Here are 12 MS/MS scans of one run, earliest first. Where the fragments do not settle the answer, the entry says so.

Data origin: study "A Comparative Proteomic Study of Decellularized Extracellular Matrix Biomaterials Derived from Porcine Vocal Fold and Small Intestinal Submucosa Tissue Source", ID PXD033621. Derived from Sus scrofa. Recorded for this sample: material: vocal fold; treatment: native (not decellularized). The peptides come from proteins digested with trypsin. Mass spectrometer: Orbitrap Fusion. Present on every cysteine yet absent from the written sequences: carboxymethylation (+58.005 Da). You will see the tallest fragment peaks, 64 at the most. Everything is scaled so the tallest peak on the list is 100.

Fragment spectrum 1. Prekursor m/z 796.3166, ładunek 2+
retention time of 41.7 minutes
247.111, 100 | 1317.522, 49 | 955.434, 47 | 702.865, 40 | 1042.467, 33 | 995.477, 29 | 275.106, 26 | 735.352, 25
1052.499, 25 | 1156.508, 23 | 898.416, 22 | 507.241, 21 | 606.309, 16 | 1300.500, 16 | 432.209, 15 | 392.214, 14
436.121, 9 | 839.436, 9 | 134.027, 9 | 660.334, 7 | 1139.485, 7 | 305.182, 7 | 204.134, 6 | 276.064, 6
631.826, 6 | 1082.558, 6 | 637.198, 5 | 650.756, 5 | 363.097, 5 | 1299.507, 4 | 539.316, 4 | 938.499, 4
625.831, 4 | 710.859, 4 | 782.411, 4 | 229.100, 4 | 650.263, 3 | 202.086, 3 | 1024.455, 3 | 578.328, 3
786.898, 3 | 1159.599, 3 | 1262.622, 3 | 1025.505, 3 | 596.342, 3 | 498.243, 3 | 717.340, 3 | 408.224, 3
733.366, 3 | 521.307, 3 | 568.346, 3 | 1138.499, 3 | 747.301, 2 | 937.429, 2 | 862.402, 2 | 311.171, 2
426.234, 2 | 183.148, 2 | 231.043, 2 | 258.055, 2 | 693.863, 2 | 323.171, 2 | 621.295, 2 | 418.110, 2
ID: CICNSGYEVDSTGK
Assignment confidence: near certain
Error: +0.5 ppm | Intensity explained: 68% | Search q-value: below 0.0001
Peak assignments:
  134.027 a1
  204.134 y2
  247.111 a2
  275.106 b2
  276.064 internal CN
  305.182 y3
  363.097 internal CNS
  392.214 y4
  418.110 b3-H2O
  436.121 b3
  507.241 y5
  606.309 y6
  637.198 b5
  650.263 y12-H2O++
  650.756 y12-NH3++
  717.340 y7-H2O
  735.352 y7
  898.416 y8
  937.429 y9-H2O
  955.434 y9
  1024.455 y10-H2O
  1042.467 y10
  1138.499 y11-H2O
  1139.485 y11-NH3
  1156.508 y11
  1299.507 y12-H2O
  1300.500 y12-NH3
  1317.522 y12

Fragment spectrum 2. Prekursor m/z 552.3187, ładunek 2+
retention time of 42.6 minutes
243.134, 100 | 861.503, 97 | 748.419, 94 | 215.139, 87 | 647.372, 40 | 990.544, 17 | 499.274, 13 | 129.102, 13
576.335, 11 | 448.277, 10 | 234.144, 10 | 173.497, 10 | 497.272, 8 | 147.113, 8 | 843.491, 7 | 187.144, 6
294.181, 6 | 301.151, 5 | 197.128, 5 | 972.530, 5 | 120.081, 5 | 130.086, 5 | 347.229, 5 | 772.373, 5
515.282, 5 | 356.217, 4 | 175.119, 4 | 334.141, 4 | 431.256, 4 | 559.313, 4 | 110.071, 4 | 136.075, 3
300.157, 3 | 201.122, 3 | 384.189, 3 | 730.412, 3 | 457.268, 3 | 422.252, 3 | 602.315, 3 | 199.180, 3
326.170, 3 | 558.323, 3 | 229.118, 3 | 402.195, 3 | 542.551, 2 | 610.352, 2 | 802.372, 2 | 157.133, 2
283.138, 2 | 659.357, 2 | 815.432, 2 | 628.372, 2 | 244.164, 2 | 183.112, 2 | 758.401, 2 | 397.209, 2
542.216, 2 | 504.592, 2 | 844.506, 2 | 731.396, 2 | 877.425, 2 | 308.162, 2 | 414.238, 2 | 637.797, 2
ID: LEITAQTISK
Assignment confidence: near certain
Error: -0.5 ppm | Intensity explained: 81% | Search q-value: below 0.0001
Peak assignments:
  129.102 y1-H2O
  130.086 y1-NH3
  147.113 y1
  183.112 internal IS-H2O
  201.122 internal IS
  215.139 a2
  234.144 y2
  243.134 b2
  283.138 internal TAQ-H2O
  301.151 internal TAQ
  347.229 y3
  356.217 b3
  402.195 internal TAQT
  422.252 y8-H2O++
  431.256 y8++
  448.277 y4
  457.268 b4
  558.323 y5-H2O
  559.313 y5-NH3
  576.335 y5
  647.372 y6
  730.412 y7-H2O
  731.396 y7-NH3
  748.419 y7
  843.491 y8-H2O
  861.503 y8
  972.530 y9-H2O
  990.544 y9

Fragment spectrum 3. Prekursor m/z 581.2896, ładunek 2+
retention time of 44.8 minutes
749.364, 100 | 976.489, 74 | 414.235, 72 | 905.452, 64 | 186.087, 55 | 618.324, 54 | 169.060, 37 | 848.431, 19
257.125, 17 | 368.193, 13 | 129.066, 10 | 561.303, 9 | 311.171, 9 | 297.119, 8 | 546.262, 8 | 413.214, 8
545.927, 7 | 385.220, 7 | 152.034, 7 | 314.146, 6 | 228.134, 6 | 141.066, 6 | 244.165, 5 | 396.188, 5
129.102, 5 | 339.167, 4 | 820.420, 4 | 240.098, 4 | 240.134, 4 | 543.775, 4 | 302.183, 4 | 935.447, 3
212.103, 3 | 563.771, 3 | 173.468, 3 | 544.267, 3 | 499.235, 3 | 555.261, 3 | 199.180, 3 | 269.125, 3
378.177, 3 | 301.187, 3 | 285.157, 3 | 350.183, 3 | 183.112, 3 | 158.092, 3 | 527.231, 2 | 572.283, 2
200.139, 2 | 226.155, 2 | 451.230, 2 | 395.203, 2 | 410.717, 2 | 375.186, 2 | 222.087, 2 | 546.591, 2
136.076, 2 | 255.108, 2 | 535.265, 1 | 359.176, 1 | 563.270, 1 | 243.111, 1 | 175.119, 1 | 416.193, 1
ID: GQAGVMGFP(ox)GPK
Assignment confidence: near certain
Error: -0.2 ppm | Intensity explained: 82%
Peak assignments:
  129.066 internal AG
  129.102 y1-H2O
  158.092 a2
  169.060 b2-NH3
  186.087 b2
  226.155 y2-H2O
  228.134 internal AGV
  240.098 b3-NH3
  244.165 y2
  257.125 b3
  297.119 b4-NH3
  301.187 y3
  314.146 b4
  359.176 internal AGVM
  375.186 y7++
  385.220 a5
  395.203 b5-H2O
  396.188 b5-NH3
  413.214 b5
  414.235 y4
  527.231 b6-NH3
  561.303 y5
  572.283 parent-H2O++
  618.324 y6
  749.364 y7
  848.431 y8
  905.452 y9
  976.489 y10

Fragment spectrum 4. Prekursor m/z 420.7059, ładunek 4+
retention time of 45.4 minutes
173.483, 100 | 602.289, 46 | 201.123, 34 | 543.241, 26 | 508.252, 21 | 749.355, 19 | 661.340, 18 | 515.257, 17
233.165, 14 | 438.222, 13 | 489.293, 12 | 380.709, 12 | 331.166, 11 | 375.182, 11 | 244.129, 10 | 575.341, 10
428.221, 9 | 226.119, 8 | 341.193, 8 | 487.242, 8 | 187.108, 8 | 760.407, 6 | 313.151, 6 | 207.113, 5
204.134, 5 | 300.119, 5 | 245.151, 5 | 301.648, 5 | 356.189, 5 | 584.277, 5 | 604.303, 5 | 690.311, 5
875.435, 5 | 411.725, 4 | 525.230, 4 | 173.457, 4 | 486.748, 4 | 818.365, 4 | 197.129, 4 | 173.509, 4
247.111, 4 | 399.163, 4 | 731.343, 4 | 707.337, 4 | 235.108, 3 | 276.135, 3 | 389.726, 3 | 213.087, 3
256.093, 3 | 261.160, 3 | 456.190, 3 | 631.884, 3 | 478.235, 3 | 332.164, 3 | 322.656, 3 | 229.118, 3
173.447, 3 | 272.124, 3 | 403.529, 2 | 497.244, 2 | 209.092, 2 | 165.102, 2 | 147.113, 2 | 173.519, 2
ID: DKSPDFQLFSSSHGK
Assignment confidence: near certain
Error: -0.4 ppm | Intensity explained: 38% | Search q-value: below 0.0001
Peak assignments:
  147.113 y1
  187.108 y2-NH3
  204.134 y2
  226.119 b2-H2O
  244.129 b2
  272.124 b5++
  300.119 internal SPD
  301.648 y6++
  313.151 b3-H2O
  341.193 y3
  375.182 y7++
  399.163 internal SSSH
  486.748 y9-H2O++
  487.242 y9-NH3++
  497.244 y5-H2O
  515.257 y5
  525.230 b5-H2O
  543.241 b5
  584.277 y6-H2O
  602.289 y6
  690.311 b6
  731.343 y7-H2O
  749.355 y7
  818.365 b7

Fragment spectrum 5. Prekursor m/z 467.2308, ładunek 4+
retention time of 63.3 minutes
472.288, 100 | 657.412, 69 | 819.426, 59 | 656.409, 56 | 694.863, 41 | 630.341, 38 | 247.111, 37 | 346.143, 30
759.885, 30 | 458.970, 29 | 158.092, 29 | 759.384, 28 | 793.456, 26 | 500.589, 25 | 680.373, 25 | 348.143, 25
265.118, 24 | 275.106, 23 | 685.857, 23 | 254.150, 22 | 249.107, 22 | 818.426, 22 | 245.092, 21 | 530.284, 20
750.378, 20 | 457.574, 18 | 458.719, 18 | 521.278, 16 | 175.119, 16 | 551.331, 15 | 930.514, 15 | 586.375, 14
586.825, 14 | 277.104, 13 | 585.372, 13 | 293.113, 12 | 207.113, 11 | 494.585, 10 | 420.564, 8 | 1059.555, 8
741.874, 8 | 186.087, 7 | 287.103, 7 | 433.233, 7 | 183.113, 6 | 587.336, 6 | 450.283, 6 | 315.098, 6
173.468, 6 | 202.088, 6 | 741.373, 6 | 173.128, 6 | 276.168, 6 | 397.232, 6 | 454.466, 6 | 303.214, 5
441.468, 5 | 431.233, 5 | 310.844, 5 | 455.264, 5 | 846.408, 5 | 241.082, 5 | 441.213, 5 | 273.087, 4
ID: NAYEESLEHLETFKR
Assignment confidence: near certain
Error: -0.8 ppm | Intensity explained: 34% | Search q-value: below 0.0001
Peak assignments:
  158.092 a2
  175.119 y1
  186.087 b2
  276.168 y4++
  303.214 y2
  310.844 y7+++
  397.232 y6++
  420.564 y10+++
  450.283 y3
  521.278 y8-H2O++
  530.284 y8++
  551.331 y4
  586.825 y9++
  630.341 y10++
  680.373 y5
  685.857 y11-H2O++
  694.863 y11++
  750.378 y12-H2O++
  759.384 y12++
  759.885 y12++ isotope
  793.456 y6
  930.514 y7
  1059.555 y8
Likely co-fragmented peptide: LCAIPSLR, charge 2, m/z 465.76; its peaks: b2 275.106, b3 346.143, y4 472.288, y5 585.372, y6 656.409

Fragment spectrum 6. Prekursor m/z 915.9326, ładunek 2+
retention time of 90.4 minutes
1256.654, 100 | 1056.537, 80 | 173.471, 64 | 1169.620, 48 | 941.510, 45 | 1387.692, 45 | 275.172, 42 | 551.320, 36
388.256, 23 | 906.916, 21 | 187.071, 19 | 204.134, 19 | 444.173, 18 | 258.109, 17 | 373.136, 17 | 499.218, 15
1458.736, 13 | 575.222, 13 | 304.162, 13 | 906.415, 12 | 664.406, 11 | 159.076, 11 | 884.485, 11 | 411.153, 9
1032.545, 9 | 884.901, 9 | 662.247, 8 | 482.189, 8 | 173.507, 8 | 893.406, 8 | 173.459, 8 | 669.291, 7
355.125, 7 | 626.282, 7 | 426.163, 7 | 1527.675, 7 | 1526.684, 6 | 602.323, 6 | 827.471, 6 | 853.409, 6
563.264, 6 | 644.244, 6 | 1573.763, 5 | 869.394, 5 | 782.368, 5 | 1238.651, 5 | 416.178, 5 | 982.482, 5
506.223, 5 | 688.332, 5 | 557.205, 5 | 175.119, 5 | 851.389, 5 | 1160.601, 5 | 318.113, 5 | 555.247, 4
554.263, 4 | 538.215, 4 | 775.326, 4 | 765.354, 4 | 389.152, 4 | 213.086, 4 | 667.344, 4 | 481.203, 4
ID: GEADAMSLDGGYIYIAGK
Assignment confidence: likely
Alternatives: GEADAMSLDGGYLYIAGK, long shot
Peak assignments under the best match:
  159.076 a2
  187.071 b2
  204.134 y2
  258.109 b3
  275.172 y3
  318.113 internal DAM
  355.125 b4-H2O
  373.136 b4
  388.256 y4
  389.152 internal ADAM
  416.178 a5
  426.163 b5-H2O
  444.173 b5
  551.320 y5
  557.205 b6-H2O
  662.247 b7
  664.406 y6
  775.326 b8
  827.471 y7
  884.485 y8
  941.510 y9
  1056.537 y10
  1169.620 y11
  1238.651 y12-H2O
  1256.654 y12
  1387.692 y13
  1458.736 y14
  1573.763 y15

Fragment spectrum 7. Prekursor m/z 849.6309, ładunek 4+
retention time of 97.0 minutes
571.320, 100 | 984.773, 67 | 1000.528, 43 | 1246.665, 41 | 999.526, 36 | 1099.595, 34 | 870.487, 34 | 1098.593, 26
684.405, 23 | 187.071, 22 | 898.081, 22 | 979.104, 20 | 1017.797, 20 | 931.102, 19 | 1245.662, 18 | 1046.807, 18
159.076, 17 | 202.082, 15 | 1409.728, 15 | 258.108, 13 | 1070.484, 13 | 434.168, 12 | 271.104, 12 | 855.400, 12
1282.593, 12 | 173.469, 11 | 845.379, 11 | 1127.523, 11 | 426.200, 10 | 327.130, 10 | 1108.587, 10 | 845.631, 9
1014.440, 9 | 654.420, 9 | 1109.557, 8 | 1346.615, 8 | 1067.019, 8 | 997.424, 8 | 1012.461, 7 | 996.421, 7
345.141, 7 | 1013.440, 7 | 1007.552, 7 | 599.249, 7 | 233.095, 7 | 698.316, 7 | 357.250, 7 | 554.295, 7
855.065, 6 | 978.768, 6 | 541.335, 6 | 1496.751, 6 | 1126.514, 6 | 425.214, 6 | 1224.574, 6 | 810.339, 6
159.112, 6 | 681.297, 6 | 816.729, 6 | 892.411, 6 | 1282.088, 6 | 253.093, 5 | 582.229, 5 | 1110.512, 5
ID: GEASVCVEDWESGDRFTCTVTHTDLPSPLK
Assignment confidence: near certain
Error: -0.7 ppm | Intensity explained: 40% | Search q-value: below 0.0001
Peak assignments:
  159.076 a2
  187.071 b2
  258.108 b3
  327.130 b4-H2O
  345.141 b4
  357.250 y3
  426.200 b5-H2O
  541.335 y5
  654.420 y6
  816.729 y21+++
  845.379 parent-NH3++++
  845.631 parent-NH3++++ isotope
  855.065 y22+++
  855.400 y22+++ isotope
  870.487 y8
  898.081 y23+++
  931.102 y24+++
  984.773 y25+++
  1007.552 y9
  1017.797 y26+++
  1046.807 y27+++
  1067.019 y19++
  1070.484 y28+++
  1224.574 y21++
  1282.088 y22++
  1282.593 y22++ isotope
  1346.615 y23++
Likely co-fragmented peptide: NSSYFVEWIPNNVK, charge 2, m/z 848.92; its peaks: b2 202.082, y5 571.320, b5 599.249, y6 684.405, b6 698.316, y8 999.526, b8 1013.440, y9 1098.593, b9 1126.514, y10 1245.662

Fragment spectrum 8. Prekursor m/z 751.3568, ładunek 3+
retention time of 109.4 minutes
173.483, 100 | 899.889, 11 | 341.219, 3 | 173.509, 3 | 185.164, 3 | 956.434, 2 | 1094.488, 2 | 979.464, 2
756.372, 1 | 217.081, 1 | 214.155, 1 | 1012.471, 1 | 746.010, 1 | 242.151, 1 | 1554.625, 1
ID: IVQIPFCGEIDCEDWIKK
Assignment confidence: very likely
Error: -2.4 ppm | Intensity explained: 17% | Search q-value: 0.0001
Peak assignments:
  185.164 a2
  341.219 b3
  899.889 y14++
  956.434 y15++
  979.464 y7
  1094.488 y8

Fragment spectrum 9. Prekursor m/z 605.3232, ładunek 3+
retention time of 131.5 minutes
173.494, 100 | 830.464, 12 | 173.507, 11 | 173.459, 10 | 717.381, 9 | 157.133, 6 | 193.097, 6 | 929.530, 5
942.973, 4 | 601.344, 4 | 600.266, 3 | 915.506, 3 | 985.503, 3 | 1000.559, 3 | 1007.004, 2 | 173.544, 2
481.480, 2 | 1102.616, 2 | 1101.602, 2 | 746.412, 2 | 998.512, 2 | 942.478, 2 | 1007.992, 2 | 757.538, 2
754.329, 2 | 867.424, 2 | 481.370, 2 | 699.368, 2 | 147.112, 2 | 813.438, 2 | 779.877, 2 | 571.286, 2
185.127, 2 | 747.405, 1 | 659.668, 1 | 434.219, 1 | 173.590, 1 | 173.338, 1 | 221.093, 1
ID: GDQEAVITAVLDNLEVK
Assignment confidence: very likely
Error: +0.5 ppm | Intensity explained: 18% | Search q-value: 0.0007
Peak assignments:
  147.112 y1
  600.266 b6
  699.368 y6-H2O
  717.381 y6
  813.438 y7-NH3
  830.464 y7
  867.424 b9-H2O
  929.530 y8
  1000.559 y9
  1101.602 y10

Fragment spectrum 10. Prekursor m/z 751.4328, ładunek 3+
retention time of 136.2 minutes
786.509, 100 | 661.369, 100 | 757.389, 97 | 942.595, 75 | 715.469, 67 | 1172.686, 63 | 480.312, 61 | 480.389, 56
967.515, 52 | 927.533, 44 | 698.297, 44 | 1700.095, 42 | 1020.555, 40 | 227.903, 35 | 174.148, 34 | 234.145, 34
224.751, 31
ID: AAAQSTQVPIITEGVAAALLLSK
Assignment confidence: very likely
Error: -1.0 ppm | Intensity explained: 50% | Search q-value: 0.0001
Peak assignments:
  234.145 y2
  715.469 y7
  757.389 b8
  786.509 y8
  942.595 y10
  967.515 b10
  1172.686 y12

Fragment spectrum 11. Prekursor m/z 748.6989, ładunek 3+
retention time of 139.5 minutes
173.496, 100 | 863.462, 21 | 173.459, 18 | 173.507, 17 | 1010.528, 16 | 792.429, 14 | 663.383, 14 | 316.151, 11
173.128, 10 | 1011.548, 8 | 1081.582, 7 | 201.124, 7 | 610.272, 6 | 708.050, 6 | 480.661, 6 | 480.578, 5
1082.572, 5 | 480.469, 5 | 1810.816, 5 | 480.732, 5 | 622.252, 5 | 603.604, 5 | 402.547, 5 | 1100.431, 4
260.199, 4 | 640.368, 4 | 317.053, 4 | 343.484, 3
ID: SLDLSGQAFDEAFAEFQQLK
Assignment confidence: very likely
Error: +0.1 ppm | Intensity explained: 32% | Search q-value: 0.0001
Peak assignments:
  173.128 a2
  201.124 b2
  260.199 y2
  316.151 b3
  663.383 y5
  792.429 y6
  863.462 y7
  1010.528 y8
  1081.582 y9

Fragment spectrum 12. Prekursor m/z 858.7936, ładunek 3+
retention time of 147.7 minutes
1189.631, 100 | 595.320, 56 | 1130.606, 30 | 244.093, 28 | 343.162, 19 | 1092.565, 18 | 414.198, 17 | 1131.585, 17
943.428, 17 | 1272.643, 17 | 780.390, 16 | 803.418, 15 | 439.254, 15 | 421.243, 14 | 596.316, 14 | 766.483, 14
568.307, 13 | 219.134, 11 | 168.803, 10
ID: DQVAYLIQQNVIPPFCNLLTVK
Assignment confidence: very likely
Error: +1.0 ppm | Intensity explained: 61% | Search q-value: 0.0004
Peak assignments:
  244.093 b2
  343.162 b3
  414.198 b4
  595.320 y10++
  803.418 b7
  1092.565 y9
  1189.631 y10
  1272.643 b11